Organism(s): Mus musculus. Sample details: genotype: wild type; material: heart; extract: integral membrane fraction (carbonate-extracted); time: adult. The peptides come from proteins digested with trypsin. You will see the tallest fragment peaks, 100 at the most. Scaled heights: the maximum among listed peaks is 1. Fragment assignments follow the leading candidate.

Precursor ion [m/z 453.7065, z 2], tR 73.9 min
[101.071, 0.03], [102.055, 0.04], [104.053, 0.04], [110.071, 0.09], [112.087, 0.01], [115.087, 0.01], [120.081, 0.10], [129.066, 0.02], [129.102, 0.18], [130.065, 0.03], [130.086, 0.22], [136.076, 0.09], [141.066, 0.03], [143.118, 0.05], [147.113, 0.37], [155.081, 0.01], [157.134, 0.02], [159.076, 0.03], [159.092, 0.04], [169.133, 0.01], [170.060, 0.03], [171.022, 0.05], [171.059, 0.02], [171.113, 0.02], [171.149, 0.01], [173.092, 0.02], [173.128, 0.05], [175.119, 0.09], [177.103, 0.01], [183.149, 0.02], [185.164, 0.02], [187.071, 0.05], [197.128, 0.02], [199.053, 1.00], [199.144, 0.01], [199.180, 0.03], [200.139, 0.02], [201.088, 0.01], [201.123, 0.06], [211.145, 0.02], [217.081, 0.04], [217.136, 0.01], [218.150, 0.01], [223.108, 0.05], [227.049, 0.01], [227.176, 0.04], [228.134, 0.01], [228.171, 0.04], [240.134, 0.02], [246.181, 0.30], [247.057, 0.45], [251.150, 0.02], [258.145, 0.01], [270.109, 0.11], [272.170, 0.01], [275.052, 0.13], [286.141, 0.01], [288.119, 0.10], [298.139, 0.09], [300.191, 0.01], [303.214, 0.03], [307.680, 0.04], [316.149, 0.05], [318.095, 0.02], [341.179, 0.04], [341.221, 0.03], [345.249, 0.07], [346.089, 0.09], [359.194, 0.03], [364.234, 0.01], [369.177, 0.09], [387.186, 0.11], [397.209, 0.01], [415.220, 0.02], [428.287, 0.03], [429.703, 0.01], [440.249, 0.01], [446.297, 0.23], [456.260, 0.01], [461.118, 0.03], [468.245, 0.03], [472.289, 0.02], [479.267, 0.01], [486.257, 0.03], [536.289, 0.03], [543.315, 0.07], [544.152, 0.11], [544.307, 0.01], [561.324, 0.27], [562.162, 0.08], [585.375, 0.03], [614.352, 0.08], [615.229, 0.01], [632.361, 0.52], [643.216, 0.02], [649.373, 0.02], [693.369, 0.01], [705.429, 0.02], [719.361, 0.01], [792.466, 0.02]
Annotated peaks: y1 at 147.113, y2 at 246.181, y3 at 345.249, y4 at 446.297, y5 at 561.324, y6 at 632.361, b2 at 275.052, b3 at 346.089, b4 at 461.118, b5 at 562.162, y1-H2O at 129.102, y1-NH3 at 130.086, y2-H2O at 228.171, y4-H2O at 428.287, y5-H2O at 543.315, y6-H2O at 614.352, y6-H2O^2+ at 307.680, b5-H2O at 544.152, b6-H2O at 643.216, a2 at 247.057, a3 at 318.095, internal AD-CO at 159.076, internal VV-CO at 171.149, internal TV-CO at 173.128, internal AD at 187.071, internal VV at 199.144, internal TV at 201.123, internal DT at 217.081, internal ADT-H2O at 270.109, internal ADT at 288.119, internal DTV-H2O at 298.139, internal TVV at 300.191, internal DTV at 316.149, internal ADTV at 387.186, internal DTVV at 415.220, immonium M at 104.053
Sequences that fit:
#1 C(pyrocam)MADTVVK: likely, 75%